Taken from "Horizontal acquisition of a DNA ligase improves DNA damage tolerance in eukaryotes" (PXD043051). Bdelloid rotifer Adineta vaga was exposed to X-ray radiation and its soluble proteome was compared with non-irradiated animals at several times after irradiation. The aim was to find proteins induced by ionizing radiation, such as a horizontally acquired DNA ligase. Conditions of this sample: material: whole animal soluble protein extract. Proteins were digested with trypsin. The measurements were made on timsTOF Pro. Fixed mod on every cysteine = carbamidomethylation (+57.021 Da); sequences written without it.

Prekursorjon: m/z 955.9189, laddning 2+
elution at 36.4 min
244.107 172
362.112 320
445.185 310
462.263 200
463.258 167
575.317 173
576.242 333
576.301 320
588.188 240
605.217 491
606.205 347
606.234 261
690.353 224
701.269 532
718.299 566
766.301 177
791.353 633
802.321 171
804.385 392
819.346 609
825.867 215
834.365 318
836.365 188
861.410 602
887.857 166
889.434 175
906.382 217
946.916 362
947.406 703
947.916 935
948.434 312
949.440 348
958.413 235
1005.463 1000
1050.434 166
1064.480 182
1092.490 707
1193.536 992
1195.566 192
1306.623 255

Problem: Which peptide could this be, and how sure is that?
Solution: {"GWSNCLTSGSGNNNSIDK": "very high, 99%"}

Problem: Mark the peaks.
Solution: b_2 (244.107); int SNC (362.112); b_4 (445.185); y_4 (462.263); y_5 (576.301); b_5-NH3 (588.188); b_5 (605.217); y_6 (690.353); b_6-NH3 (701.269); b_6 (718.299); a_7 (791.353); b_7-NH3 (802.321); y_7 (804.385); b_7 (819.346); y_16-NH3²⁺ (825.867); y_16²⁺ (834.365); y_8 (861.410); b_8 (906.382); prec-H2O²⁺ (946.916); prec-NH3²⁺ (947.406); prec-NH3²⁺ iso1 (947.916); y_9 (948.434); y_9 iso1 (949.440); y_10 (1005.463); b_10 (1050.434); y_11 (1092.490); y_12 (1193.536); y_13 (1306.623)

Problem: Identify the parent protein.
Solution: Chromatin modification-related protein MEAF6 (EDS130_LOCUS11899, A0A814CHF7, Adineta ricciae), residues 102 to 119; the same sequence is also encoded elsewhere (other genes: 2).

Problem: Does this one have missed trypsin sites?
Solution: Count: 0.

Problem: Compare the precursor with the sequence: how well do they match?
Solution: The m/z should be 955.9185 in theory, so the error is +0.4 ppm.

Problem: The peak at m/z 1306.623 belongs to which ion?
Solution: m/z 1306.623 is labelled y_13, which refers to the last 13 residues (LTSGSGNNNSIDK), charge 1+.